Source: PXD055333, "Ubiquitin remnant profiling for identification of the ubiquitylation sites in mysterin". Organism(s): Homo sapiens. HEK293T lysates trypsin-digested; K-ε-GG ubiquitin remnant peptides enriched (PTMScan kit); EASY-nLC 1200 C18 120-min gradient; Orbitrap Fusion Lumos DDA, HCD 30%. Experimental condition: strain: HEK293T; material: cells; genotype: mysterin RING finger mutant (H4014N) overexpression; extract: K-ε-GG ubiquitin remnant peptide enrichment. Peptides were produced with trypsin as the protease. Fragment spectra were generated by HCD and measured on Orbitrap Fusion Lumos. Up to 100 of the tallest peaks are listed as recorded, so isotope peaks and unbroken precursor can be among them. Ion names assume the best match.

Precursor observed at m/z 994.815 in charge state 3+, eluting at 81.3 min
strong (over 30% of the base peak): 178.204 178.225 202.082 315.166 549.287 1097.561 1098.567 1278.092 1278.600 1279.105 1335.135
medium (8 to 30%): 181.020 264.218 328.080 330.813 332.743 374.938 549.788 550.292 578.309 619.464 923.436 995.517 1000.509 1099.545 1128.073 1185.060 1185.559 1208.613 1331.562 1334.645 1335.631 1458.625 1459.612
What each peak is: y8 at 1000.509, y9 +P at 1097.561, y9 2+ at 549.287, y18 2+ at 1185.060, y19 2+ +W at 1278.092, y20 2+ +L at 1334.645, b2 +SN at 202.082, b3 +I at 315.166, y9 2+ isotope at 549.788, y9 2+ 2nd isotope at 550.292, y9 isotope at 1098.567, y18 2+ isotope at 1185.559, y19 2+ isotope at 1278.600, y19 2+ 2nd isotope at 1279.105
Peptide call: SNILWDK(gg)EHIYDEQPPNVEEWVK [very likely, 90%]
Calculated monoisotopic mass: 2981.4196 Da | Cleavages seen: 6 of 22 | From protein: Occludin (OCLN, Q16625) | Protein positions: 277-299